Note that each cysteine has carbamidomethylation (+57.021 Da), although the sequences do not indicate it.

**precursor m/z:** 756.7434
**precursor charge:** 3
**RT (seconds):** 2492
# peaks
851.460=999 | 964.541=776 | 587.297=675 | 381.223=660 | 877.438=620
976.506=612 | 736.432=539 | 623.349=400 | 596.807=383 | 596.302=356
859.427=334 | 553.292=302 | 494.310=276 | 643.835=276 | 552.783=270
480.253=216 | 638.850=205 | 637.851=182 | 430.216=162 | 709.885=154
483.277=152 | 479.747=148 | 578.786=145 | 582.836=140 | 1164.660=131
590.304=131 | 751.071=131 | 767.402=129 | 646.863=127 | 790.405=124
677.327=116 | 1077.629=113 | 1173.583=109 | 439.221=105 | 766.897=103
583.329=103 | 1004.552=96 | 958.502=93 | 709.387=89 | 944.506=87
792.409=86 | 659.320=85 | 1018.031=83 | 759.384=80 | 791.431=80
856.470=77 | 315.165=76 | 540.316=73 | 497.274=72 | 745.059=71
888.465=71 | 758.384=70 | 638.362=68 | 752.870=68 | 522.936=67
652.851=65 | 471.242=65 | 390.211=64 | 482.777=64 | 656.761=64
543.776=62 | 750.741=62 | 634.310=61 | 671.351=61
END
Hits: {"KFNAESLSVQSLLDLEIPHK": "high, 99%"}
Chemical formula: C102H166N26O32 | Explained intensity: 82% | Cleavages seen: 13 of 19 | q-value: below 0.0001 | Protein: Thiamine biosynthesis protein ThiS (NU08_3774, A0A444VU71) | Position in protein: 11-30 | Precursor neutral mass: 2267.208 Da | Residues the ladder does not order: K1-N3, A4-S6, P18-K20
Marked peaks: int(SVQ) = 315.165, y3 = 381.223, b3 = 390.211, b8-H2O^2 = 430.216, b8^2 = 439.221, int(LDLE) = 471.242, b9-H2O^2 = 479.747, b9-NH3^2 = 480.253, y8^2 = 482.777, y4 = 494.310, b10-H2O^2 = 543.776, b10^2 = 552.783, y10^2 = 582.836, b11-H2O^2 = 587.297, b11^2 = 596.302, b11^2 isotope = 596.807, y5 = 623.349, y11-H2O^2 = 637.851, b12-H2O^2 = 643.835, y11^2 = 646.863, b12^2 = 652.851, b6-H2O = 659.320, b6 = 677.327, b13^2 = 709.387, b13^2 isotope = 709.885, y6 = 736.432, prec-H2O^3 = 750.741, prec-NH3^3 = 751.071, b14-NH3^2 = 758.384, b14^2 = 766.897, b14^2 isotope = 767.402, b7 = 790.405, y7 = 851.460, b8-H2O = 859.427, b8 = 877.438, b17^2 = 944.506, b9-H2O = 958.502, y8 = 964.541, b9 = 976.506, y9 = 1077.629, y10 = 1164.660, b11-H2O = 1173.583

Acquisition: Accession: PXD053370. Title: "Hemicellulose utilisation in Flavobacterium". Sample source (organism): Flavobacterium sp. F52. Conditions of this sample: strain: DSM2064 (UW101); material: whole cells; medium: minimal A medium with xyloglucan. Digested with trypsin. The spectra were recorded on Orbitrap Fusion.